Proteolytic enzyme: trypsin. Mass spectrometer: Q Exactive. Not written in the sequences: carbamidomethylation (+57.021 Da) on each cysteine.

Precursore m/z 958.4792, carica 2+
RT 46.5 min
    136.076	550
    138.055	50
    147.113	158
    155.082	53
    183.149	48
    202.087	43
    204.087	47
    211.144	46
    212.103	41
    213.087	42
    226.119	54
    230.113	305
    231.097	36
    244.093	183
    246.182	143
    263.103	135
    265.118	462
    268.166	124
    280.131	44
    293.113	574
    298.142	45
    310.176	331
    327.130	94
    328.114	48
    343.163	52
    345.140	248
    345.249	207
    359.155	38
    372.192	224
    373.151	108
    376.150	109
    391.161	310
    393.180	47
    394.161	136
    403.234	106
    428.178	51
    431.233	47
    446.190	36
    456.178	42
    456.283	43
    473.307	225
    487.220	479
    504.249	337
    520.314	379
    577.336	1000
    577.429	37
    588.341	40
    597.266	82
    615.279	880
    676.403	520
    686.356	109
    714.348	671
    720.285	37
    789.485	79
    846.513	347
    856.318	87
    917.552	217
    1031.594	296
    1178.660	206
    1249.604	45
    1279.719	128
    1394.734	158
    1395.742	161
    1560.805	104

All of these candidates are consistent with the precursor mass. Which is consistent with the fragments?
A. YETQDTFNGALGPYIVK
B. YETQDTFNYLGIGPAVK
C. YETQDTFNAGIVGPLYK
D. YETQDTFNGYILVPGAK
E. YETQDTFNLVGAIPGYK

Best fit: C
Matching the b and y ions to the spectrum gives 11 for A, 9 for B, 14 for C, 8 for D and 10 for E.

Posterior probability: 99%
Peak labels:
mz,ion
136.08,immonium Y
147.11,y1
155.08,internal GP
183.15,internal PL-CO
211.14,internal PL
212.10,internal TQ-H2O
213.09,internal ET-H2O
230.11,internal TQ
231.10,internal ET
244.09,internal QD
265.12,a2
268.17,internal GPL
293.11,b2
310.18,y2
327.13,internal TQD-H2O
345.14,internal TQD
359.16,internal ETQ
376.15,b3-H2O
394.16,b3
431.23,internal GPLY
446.19,internal TQDT
520.31,y4
577.34,y5
676.40,y6
720.29,b6-H2O
789.49,y7
846.51,y8
917.55,y9
1031.59,y10
1178.66,y11
1279.72,y12
1394.73,y13
1395.74,y13 13C